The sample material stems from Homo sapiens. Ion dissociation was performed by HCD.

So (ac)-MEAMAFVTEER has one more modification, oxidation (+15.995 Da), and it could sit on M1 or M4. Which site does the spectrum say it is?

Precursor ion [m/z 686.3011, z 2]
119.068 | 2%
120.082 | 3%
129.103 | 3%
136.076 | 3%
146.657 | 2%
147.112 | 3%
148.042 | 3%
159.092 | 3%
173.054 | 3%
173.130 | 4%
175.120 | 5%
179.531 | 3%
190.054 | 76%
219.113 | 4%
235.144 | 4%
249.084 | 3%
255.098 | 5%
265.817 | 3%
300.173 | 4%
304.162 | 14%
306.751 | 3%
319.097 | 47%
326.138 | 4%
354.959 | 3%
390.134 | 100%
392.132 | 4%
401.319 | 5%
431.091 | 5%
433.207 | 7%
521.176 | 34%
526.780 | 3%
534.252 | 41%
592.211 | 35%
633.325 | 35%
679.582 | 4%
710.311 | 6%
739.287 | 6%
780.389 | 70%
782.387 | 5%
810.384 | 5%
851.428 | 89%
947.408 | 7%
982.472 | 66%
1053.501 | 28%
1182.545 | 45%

The evidence from b1 at 190.054, b3 at 390.134 and y8 at 982.472 fits M1 and not M4. M1 is the modified position, so the peptide reads (ac)-M(ox)EAMAFVTEER.

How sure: 99%
Peak annotations: {"390.134": "b3", "851.428": "y7", "190.054": "b1", "780.389": "y6", "982.472": "y8", "319.097": "b2", "1182.545": "y10", "534.252": "y4", "633.325": "y5", "592.211": "b5", "521.176": "b4", "1053.501": "y9", "304.162": "y2", "433.207": "y3", "739.287": "b6", "255.098": "b2-CH4SO", "175.120": "y1", "219.113": "internal AF", "326.138": "b3-CH4SO", "120.082": "immonium F"}